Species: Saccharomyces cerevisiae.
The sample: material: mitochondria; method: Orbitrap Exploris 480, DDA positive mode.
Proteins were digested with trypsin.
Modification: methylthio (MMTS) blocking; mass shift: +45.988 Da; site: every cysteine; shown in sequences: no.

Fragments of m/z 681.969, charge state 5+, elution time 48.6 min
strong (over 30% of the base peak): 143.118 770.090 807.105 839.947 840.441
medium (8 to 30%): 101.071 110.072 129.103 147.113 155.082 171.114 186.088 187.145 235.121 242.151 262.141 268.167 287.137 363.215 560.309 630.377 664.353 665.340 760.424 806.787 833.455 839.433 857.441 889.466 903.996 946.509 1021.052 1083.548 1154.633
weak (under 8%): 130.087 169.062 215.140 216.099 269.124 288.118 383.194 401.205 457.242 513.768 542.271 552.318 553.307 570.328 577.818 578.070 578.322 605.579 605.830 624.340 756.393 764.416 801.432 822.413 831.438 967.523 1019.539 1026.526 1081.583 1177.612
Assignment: AVANTIADTLQPGLPHKPLASNIGHESIANLDK (prob. 99%)
Modifications: none
Chemical formula: C149H245N43O48
Calculated monoisotopic mass: 3404.8052 Da
Backbone bonds with an ion: 17 of 32
Source protein: Succinate dehydrogenase [ubiquinone] flavoprotein subunit 2, mitochondrial (YJL045W, P47052)
Precursor neutral mass: 3404.809 Da
Residues whose order the peaks leave open: A1-V2, N4-T5, A7-D8, L10-Q11, P12-L14, P15-H16, P18-I23, S27-I28, A29-L31
Peak assignments:
770.090  y22+++
143.118  a2+
840.441  y16++ isotope
839.947  y16++
171.114  b2+
101.071  immonium Q
1021.052  y19++
1154.633  y22++
1083.548  y10+
839.433  b9-H2O+
147.113  y1+
235.121  internal PH
129.103  y1-H2O+
857.441  b9+
242.151  b3+
630.377  internal PGLPHK
155.082  internal PG
186.088  internal AN
760.424  y7+
187.145  internal TI-CO
262.141  y2+
889.466  y8+
363.215  internal PHK
903.996  y17++
110.072  immonium H
287.137  internal ANT
560.309  y5+
268.167  internal PGL
513.768  y9++
570.328  b6+
457.242  b5+
269.124  internal ANT-H2O
130.087  y1-NH3+
552.318  b6-H2O+
756.393  b8+
1026.526  y9+
401.205  internal TIAD
215.140  internal TI
288.118  internal ADT
624.340  b7-NH3+
216.099  internal NT
831.438  y16-NH3++